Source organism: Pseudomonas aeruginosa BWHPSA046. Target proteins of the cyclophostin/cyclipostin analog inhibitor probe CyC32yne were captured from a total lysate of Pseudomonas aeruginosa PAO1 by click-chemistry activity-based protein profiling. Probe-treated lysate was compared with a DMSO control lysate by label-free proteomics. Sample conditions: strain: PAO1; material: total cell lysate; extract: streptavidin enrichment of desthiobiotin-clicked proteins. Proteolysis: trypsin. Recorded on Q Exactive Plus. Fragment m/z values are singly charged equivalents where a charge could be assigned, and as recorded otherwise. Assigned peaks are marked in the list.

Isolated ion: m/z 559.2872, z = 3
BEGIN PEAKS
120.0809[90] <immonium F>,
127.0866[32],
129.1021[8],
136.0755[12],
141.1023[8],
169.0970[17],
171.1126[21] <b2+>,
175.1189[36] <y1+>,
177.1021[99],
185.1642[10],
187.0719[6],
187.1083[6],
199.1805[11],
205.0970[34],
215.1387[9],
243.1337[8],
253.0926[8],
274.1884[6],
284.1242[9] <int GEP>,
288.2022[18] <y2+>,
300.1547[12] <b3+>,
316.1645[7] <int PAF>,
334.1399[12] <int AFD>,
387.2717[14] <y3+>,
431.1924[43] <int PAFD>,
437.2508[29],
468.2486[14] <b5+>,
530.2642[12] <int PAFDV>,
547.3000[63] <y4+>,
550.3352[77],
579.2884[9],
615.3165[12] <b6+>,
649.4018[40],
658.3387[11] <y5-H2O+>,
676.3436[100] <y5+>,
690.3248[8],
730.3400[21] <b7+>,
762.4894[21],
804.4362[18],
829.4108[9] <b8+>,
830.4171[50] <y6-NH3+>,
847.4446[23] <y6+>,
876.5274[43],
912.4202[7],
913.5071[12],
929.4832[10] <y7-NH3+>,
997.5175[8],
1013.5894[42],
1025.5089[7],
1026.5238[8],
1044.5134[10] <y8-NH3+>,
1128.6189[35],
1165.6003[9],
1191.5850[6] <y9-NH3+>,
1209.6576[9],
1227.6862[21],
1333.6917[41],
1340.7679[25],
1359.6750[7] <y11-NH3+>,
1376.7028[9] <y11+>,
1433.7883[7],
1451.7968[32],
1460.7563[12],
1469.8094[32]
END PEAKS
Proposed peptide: LGEPAFDVK[Carbamyl]EC[Carbamidomethyl]VLR
Confidence: probable
Close rivals: n/a
Modifications: carbamylation on K9 and carbamidomethylation on C11; Calculated mass: 1674.8399 Da; Matched intensity: 43%; Bonds covered: 11 of 13; Source protein: DNA-directed RNA polymerase subunit beta (rpoB, Q51561); Observed mass: 1674.840 Da; Residues whose order the peaks leave open: L1-G2, P4-A5